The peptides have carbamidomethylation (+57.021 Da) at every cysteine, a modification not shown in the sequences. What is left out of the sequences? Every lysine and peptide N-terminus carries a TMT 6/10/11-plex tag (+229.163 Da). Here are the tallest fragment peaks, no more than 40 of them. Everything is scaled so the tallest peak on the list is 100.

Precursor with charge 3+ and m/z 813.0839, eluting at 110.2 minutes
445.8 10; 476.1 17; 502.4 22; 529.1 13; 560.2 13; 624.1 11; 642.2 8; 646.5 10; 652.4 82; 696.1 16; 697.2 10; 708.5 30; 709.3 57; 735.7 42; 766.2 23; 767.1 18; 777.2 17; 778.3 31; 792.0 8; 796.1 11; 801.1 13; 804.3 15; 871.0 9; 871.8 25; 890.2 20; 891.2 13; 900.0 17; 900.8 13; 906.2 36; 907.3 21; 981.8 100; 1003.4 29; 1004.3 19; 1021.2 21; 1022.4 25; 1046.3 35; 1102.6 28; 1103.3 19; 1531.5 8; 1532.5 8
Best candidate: ESSLMLLDQGLDPLGYEIQS - strong, 90%
Molecular formula: C104[13C]4H174N23[15N]O37S
Explained intensity: 65%
Taxon: Mus musculus
Observed mass: 2436.230 Da
Fragment ions:
445.8 10 b6++ or b2; 476.1 17 y4; 502.4 22 n/a; 529.1 13 n/a; 560.2 13 n/a; 624.1 11 n/a; 642.2 8 n/a; 646.5 10 n/a; 652.4 82 b10++; 696.1 16 y6; 697.2 10 n/a; 708.5 30 n/a; 709.3 57 b11++; 735.7 42 n/a; 766.2 23 b12++; 767.1 18 n/a; 777.2 17 b5; 778.3 31 n/a; 792.0 8 n/a; 796.1 11 n/a; 801.1 13 n/a; 804.3 15 n/a; 871.0 9 n/a; 871.8 25 b14++; 890.2 20 b6; 891.2 13 b6 M+1; 900.0 17 b15++; 900.8 13 n/a; 906.2 36 y8; 907.3 21 y8 M+1; 981.8 100 b16++; 1003.4 29 b7; 1004.3 19 b7 M+1; 1021.2 21 y9; 1022.4 25 n/a; 1046.3 35 b17++; 1102.6 28 b18++; 1103.3 19 n/a; 1531.5 8 b12; 1532.5 8 b12 M+1

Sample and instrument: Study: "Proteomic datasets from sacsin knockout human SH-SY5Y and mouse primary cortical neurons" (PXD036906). The material is from Mus musculus. Digestion: trypsin. The peptide ions were fragmented by CID. Fragment m/z values are accurate only to about 0.5.